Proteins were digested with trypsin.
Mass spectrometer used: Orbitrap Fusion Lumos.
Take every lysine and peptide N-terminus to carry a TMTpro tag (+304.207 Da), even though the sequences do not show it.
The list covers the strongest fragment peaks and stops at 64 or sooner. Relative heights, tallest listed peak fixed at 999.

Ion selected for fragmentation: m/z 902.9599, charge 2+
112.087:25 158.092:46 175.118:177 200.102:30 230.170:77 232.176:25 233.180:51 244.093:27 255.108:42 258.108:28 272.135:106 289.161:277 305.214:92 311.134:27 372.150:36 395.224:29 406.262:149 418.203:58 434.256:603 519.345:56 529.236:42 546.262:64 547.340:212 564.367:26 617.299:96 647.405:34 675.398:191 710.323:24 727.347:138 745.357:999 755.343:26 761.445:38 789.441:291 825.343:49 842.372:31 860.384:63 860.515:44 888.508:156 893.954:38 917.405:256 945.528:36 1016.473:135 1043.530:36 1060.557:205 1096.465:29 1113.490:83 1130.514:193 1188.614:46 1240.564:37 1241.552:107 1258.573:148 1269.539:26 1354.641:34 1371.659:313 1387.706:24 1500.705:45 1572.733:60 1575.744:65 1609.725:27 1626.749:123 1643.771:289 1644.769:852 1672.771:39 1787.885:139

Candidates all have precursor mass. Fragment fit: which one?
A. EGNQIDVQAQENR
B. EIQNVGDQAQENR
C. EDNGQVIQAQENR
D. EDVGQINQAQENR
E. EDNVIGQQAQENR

Pick B, EIQNVGDQAQENR.

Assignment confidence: almost certain
Assignments:
* 175.118 = y1
* 289.161 = y2
* 418.203 = y3
* 546.262 = y4
* 617.299 = y5
* 745.357 = y6
* 860.384 = y7
* 917.405 = y8
* 1016.473 = y9
* 1130.514 = y10
* 1258.573 = y11
* 1371.659 = y12
* 434.256 = b1
* 547.340 = b2
* 675.398 = b3
* 789.441 = b4
* 888.508 = b5
* 945.528 = b6
* 1060.557 = b7
* 1188.614 = b8
* 1387.706 = b10
* 158.092 = y1-17
* 272.135 = y2-17
* 529.236 = y4-17
* 727.347 = y6-18
* 842.372 = y7-18
* 1113.490 = y10-17
* 1240.564 = y11-18
* 1241.552 = y11-17
* 1354.641 = y12-17
* 1043.530 = b7-17
* 406.262 = a1
* 519.345 = a2
* 647.405 = a3
* 761.445 = a4
* 860.515 = a5
* 893.954 = precursor-18^2
* 200.102 = int(QA)
* 244.093 = int(DQ)
* 258.108 = int(QE)
* 372.150 = int(QEN)
* 112.087 = Imm-R-17
* 305.214 = whole tag